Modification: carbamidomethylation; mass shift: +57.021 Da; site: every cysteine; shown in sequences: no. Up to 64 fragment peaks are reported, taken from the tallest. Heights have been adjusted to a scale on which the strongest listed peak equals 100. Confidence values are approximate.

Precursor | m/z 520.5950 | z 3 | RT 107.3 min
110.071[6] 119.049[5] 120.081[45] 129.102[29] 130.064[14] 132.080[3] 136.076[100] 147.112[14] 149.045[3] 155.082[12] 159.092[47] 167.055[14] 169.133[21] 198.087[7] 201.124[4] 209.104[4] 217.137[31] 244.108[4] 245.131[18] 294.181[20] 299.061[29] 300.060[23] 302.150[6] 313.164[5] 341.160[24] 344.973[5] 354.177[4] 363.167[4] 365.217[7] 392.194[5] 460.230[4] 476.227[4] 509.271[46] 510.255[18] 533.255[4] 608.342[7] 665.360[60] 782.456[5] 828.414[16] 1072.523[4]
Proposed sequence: IMFPGWYGVGSAFK 0.99
Modifications: none
Calculated mass: 1558.7643 Da
Error: -0.7 ppm
Intensity explained: 70%
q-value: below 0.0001
Protein: Phosphoenolpyruvate carboxylase (ppc, Q8DV10)
Neutral mass: 1558.763 Da
Residues whose order the peaks leave open: I1-M2, F3-Y7, G10-S11
Labelled peaks: y1 at 147.112, y2 at 294.181, y3 at 365.217, y5 at 509.271, y6 at 608.342, y7 at 665.360, b2 at 245.131, y1-H2O at 129.102, a2 at 217.137, PG internal at 155.082, GW internal at 244.108, FPG internal at 302.150, PGW internal at 341.160, GSAF internal at 363.167, imm F at 120.081, imm Y at 136.076, imm W at 159.092

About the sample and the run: Source organism: Streptococcus mutans serotype C. Recorded for this sample: material: cytoplasmic membrane; medium: Terleckyj defined medium; genotype: srtA deletion. The protease here was trypsin. Instrument | Q Exactive HF.